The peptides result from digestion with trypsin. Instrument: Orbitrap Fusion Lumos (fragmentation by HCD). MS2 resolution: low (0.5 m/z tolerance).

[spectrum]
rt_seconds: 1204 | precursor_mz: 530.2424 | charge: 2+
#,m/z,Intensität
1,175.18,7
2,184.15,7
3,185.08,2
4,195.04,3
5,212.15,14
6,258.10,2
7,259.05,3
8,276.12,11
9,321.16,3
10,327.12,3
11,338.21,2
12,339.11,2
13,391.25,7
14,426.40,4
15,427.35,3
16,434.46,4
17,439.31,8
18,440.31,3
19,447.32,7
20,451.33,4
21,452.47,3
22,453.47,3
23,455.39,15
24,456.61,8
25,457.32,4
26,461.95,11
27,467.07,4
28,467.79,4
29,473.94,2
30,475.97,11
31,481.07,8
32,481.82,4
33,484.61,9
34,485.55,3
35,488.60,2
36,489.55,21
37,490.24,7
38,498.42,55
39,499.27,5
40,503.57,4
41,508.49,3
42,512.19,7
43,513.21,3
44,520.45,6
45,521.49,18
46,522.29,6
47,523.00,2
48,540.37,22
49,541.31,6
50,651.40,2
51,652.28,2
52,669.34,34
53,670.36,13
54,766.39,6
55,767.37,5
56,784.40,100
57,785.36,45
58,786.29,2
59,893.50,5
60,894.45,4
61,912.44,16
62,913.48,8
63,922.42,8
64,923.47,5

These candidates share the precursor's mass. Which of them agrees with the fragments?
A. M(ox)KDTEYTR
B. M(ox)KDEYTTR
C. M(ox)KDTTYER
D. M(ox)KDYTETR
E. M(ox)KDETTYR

E, M(ox)KDETTYR.

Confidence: 0.99
What each peak is: 784.40 (y6), 785.36 (y6 13C), 669.34 (y5), 540.37 (y4), 521.49 (precursor-H2O 2+), 912.44 (y7), 670.36 (y5 13C), 276.12 (b2), 913.48 (y7 13C), 439.31 (y3), 175.18 (y1), 391.25 (b3), 541.31 (y4 13C), 766.39 (y6-H2O), 321.16 (y2-NH3), 440.31 (y3 13C), 651.40 (y5-H2O), 338.21 (y2), 258.10 (b2-H2O)